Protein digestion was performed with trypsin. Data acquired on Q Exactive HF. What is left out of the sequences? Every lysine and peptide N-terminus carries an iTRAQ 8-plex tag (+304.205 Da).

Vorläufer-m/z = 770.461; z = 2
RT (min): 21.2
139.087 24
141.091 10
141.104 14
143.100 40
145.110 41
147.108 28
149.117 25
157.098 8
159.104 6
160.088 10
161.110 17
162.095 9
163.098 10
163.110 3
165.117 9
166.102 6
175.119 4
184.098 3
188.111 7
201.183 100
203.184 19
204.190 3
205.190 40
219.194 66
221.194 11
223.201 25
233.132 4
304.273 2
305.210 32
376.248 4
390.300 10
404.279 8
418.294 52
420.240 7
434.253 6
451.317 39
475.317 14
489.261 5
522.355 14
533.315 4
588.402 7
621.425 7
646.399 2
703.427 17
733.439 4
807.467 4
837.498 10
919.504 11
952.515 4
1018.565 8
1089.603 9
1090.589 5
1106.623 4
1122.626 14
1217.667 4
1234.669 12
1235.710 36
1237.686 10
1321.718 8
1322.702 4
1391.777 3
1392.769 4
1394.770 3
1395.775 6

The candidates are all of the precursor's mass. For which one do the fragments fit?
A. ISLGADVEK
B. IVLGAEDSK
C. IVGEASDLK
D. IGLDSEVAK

IGLDSEVAK (D).

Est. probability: 99%
Identified fragments:
m/z 451.317: y1
m/z 522.355: y2
m/z 621.425: y3
m/z 837.498: y5
m/z 952.515: y6
m/z 533.315: y7++
m/z 1122.626: y8
m/z 418.294: b1
m/z 475.317: b2
m/z 588.402: b3
m/z 703.427: b4
m/z 919.504: b6
m/z 1018.565: b7
m/z 1089.603: b8
m/z 733.439: y4-NH3
m/z 390.300: a1
m/z 305.210: intact tag